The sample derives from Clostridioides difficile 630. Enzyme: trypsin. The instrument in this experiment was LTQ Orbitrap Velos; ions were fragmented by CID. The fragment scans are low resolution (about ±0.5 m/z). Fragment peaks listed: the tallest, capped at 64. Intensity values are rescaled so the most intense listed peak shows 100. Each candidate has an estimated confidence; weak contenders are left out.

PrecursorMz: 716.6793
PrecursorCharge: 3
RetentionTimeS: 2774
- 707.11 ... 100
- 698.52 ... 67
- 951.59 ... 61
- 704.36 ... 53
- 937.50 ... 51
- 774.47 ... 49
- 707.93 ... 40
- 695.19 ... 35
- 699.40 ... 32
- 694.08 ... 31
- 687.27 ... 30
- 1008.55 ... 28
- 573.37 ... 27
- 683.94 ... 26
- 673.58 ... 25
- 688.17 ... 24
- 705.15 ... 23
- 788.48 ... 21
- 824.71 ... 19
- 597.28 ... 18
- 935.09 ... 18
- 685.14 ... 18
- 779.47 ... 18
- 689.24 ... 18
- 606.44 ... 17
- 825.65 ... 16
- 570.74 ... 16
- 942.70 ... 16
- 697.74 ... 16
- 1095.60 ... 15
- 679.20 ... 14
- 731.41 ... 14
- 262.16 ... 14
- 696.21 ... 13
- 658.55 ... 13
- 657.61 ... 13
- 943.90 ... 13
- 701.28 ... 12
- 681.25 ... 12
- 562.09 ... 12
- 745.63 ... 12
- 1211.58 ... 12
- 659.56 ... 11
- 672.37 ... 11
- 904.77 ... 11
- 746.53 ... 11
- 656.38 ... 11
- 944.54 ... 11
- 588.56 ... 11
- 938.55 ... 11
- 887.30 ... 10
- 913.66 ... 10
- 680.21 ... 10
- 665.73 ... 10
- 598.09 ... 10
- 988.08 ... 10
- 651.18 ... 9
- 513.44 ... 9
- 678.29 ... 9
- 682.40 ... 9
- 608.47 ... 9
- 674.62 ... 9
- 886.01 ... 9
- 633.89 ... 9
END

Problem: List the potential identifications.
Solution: VFGTDKGANYSAYSNPTIDK
Match probability: 0.99

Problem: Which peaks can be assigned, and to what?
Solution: y18^2+ = 951.59, y8 = 937.50, y7 = 774.47, y9 = 1008.55, y5 = 573.37, b15^2+ = 788.48, b12-18^2+ = 597.28, b18-18^2+ = 935.09, b15-18^2+ = 779.47, b12^2+ = 606.44, b11^2+ = 570.74, y10 = 1095.60, b14^2+ = 731.41, y2 = 262.16, b12 = 1211.58, y8 isotope = 938.55

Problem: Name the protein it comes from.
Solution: ABC-type transport system, oligopeptide-family extracellular solute-binding protein (oppA, Q18A51), residues 430 to 449.

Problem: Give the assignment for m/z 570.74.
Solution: The signal at m/z 570.74 is annotated b11^2+: the first 11 residues (VFGTDKGANYS), charge 2+.

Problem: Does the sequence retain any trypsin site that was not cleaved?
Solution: The sequence shows 1: after K6.